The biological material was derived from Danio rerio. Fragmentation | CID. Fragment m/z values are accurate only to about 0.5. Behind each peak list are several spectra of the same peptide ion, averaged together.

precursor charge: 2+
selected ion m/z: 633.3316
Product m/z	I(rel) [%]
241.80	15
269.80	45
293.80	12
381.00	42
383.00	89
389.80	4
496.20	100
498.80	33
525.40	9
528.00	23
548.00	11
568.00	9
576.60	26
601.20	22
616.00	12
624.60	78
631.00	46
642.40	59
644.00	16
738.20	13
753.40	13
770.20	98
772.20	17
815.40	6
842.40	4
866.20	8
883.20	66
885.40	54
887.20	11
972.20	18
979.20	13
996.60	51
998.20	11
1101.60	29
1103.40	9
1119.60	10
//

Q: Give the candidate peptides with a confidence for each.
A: (+42.01)-AGVLIQNM(+15.99)SFK (very high)

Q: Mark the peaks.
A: 293.80 -> y2, 381.00 -> y3, 528.00 -> y4, 642.40 -> y5, 770.20 -> y6, 883.20 -> y7, 996.60 -> y8, 498.80 -> y8^2, 548.00 -> y9^2, 576.60 -> y10^2, 269.80 -> b3, 383.00 -> b4, 496.20 -> b5, 738.20 -> b7, 885.40 -> b8, 972.20 -> b9, 1119.60 -> b10, 866.20 -> y7-NH3, 979.20 -> y8-NH3, 241.80 -> a3

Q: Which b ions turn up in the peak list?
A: b3, b4, b5, b7, b8, b9 and b10.

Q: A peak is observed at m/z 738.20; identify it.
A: m/z 738.20: b7, the first 7 residues (AGVLIQN), charge 1+.